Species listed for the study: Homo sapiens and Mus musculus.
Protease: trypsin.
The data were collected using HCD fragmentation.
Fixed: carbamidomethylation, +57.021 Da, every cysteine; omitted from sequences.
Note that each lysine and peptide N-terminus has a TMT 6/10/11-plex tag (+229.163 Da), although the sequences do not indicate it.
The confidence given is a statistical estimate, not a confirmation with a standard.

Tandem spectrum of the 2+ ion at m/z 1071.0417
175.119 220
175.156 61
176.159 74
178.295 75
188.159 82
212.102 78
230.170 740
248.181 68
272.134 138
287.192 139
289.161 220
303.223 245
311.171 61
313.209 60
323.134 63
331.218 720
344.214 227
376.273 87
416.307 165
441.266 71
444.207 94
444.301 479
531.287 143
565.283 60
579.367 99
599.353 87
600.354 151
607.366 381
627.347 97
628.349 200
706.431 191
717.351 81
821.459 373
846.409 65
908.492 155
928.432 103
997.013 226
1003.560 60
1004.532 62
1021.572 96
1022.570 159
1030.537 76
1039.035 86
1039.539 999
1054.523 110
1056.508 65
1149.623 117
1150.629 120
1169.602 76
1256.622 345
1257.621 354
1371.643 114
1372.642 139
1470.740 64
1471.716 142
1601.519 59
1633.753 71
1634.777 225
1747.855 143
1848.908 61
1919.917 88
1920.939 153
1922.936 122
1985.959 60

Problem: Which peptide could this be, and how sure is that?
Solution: TIYVDSLQM[Oxidation]QGEIENR (very strong, 99%)

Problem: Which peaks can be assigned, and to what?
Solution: 230.17 = intact tag, 331.22 = b1, 444.30 = b2, 607.37 = b3, 821.46 = b5, 1257.62 = y11-64 13C, 1256.62 = y11-64, 303.22 = a1, 175.12 = y1, 289.16 = y2, 706.43 = b4, 416.31 = a2, 908.49 = b6, 531.29 = y4, 1372.64 = y12-64 13C, 272.13 = y2-17, 1150.63 = b8 13C, 1149.62 = b8, 1371.64 = y12-64, 579.37 = a3, 1021.57 = b7, 444.21 = int(DSLQ), 1039.04 = precursor-64(2+), 717.35 = y6, 1056.51 = y9-64, 1003.56 = b7-18

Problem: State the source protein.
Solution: Tyrosine-protein kinase transmembrane receptor ROR2 (ROR2, Q01974, Homo sapiens), residues 190 to 205; number of other genes with the same peptide: 1.

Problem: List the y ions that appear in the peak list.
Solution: y1, y2, y4 and y6.

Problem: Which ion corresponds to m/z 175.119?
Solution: The peak at m/z 175.119 is y1: the last residue (R), charge 1+.

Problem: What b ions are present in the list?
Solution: b1, b2, b3, b4, b5, b6, b7 and b8.